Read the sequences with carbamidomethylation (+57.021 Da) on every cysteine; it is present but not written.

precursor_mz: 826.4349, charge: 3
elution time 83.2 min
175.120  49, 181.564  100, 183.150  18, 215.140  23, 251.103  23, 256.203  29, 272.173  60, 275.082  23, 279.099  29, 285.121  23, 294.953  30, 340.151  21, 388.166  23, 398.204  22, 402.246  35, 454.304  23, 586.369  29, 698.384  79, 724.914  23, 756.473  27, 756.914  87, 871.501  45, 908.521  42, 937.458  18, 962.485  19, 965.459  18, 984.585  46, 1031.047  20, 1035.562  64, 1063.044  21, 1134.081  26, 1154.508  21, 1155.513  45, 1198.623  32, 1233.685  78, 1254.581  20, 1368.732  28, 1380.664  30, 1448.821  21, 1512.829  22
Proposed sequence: ELDVYMK(ac)SHVPDLPLPTLPDR
Confidence: 60%
Could also be: something unlisted (prob. 40%)
Observed mass: 2476.283 Da
Fragment ions: y6 at 698.384, y11 at 1233.685, y1 at 175.120, y8 at 908.521, a2 at 215.140, b3-18 at 340.151

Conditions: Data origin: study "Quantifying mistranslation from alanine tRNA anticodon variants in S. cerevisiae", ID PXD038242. This one is from Saccharomyces cerevisiae. Recorded for this sample: material: cells; medium: medium lacking leucine and uracil. Enzymatic digestion was performed using trypsin. Measured on Orbitrap Eclipse (HCD).